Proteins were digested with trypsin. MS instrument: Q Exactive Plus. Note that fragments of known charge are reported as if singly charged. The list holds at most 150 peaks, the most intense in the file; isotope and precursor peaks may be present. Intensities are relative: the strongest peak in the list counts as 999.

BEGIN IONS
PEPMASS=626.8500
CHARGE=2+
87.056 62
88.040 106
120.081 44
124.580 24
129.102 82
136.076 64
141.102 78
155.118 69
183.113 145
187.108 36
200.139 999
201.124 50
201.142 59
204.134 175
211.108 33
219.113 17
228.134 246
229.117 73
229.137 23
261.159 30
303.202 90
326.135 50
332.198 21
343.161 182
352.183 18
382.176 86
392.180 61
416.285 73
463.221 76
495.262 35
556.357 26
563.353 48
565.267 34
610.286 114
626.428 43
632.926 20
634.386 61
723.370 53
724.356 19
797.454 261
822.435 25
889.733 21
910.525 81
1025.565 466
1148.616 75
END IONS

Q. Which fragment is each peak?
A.
  87.056 a1
  88.040 imm D
  120.081 imm F
  136.076 imm Y
  187.108 y2-NH3
  200.139 a2
  201.124 internal ID-CO
  201.142 a2 isotope
  204.134 y2
  211.108 b2-NH3
  219.113 internal AF
  228.134 b2
  229.117 internal ID
  229.137 b2 isotope
  261.159 internal FL
  303.202 y3
  326.135 b3-NH3
  332.198 internal AFL
  343.161 b3
  382.176 internal YAF
  392.180 internal DIY
  416.285 y4
  463.221 internal DIYA
  495.262 internal IYAF
  563.353 y5
  634.386 y6
  797.454 y7
  1025.565 y9

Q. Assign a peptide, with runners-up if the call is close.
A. NIDIYAFLVKG
Match confidence: confident, 99%

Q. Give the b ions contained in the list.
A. b2 and b3.

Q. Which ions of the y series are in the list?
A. y2, y3, y4, y5, y6, y7 and y9.

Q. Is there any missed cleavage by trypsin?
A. 1, after K10.

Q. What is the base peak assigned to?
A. The peak at m/z 200.139 comes from a2, that is, the first 2 residues (NI), charge 1+, minus CO.